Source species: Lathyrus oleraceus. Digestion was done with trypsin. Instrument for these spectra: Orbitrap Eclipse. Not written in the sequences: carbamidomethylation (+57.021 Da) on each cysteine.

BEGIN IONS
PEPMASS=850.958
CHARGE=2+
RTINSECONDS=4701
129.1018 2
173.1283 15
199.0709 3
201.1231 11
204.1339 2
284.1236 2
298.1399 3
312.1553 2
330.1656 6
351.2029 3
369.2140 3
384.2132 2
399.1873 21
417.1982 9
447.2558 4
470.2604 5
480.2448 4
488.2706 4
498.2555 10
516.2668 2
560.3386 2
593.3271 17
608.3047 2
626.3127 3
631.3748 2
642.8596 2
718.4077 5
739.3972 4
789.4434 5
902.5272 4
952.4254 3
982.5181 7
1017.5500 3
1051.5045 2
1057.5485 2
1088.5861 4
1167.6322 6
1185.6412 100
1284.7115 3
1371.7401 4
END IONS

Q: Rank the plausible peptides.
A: SLESVPADLASAIKDGK
Match probability: 99%
Not ruled out: none close

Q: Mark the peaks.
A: y12 1185.6412; b4-H2O 399.1873; y12++ 593.3271; a2 173.1283; b2 201.1231; b5-H2O 498.2555; b4 417.1982; y12-H2O 1167.6322; b3 330.1656; y7 718.4077; y8 789.4434; y4 447.2558; y9 902.5272; y11 1088.5861; y14 1371.7401; a5 488.2706; y13 1284.7115; y10 1017.5500; y5 560.3386; int. PAD 284.1236; b3-H2O 312.1553; b5 516.2668; y1-H2O 129.1018; y2 204.1339; y6 631.3748; y13++ 642.8596

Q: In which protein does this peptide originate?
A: Protein RETICULATA-RELATED 4 (KIW84_073881, A0A9D4VSL0, Pisum sativum), residues 114 to 130.

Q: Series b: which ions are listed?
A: b2, b3, b4 and b5.

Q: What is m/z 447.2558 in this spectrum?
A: Identity of m/z 447.2558: y4 - the last 4 residues (KDGK), charge 1+.